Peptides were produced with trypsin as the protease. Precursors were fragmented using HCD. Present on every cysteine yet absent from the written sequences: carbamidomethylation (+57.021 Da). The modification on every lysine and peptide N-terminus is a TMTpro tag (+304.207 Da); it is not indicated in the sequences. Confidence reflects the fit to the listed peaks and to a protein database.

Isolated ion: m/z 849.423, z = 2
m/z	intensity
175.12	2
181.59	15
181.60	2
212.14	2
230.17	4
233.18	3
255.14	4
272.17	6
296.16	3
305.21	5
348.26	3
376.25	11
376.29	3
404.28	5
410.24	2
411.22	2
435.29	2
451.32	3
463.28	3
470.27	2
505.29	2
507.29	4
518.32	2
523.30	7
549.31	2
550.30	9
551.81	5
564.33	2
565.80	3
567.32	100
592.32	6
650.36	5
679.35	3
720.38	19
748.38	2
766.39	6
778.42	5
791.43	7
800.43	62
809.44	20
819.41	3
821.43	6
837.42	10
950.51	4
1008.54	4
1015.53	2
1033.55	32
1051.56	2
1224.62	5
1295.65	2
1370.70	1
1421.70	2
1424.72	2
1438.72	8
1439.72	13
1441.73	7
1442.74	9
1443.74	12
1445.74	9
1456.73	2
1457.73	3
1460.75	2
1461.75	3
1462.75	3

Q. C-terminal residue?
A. Arginine, written R.

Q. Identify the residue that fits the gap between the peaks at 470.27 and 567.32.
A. A gap of 97.05 fits proline (P), residue mass 97.05.

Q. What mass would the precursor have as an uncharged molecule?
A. Neutral mass = 2 × (m/z − 1.00728) = 1696.831 Da.

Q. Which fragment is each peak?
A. y1 = 175.12; y2-NH3 = 255.14; y2 = 272.17; int(PPT) = 296.16; cleaved tag = 305.21; a1 = 348.26; b1 = 376.25; a2 = 435.29; b2 = 463.28; y4 = 470.27; y5-H2O = 549.31; y5-NH3 = 550.30; a3 = 564.33; y5 = 567.32; b3 = 592.32; y6-H3PO4 = 650.36; b4 = 679.35; b5-H2O = 748.38; b5 = 766.39; precursor-H3PO4(2+) = 800.43; b6-H2O = 819.41; b6 = 837.42; b7 = 950.51; y10-H3PO4 = 1008.54; b8-H3PO4 = 1033.55; y12-H3PO4 = 1224.62

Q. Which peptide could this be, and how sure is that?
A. ASESSALT[+79.9663]PPTPR
Estimated confidence: 0.99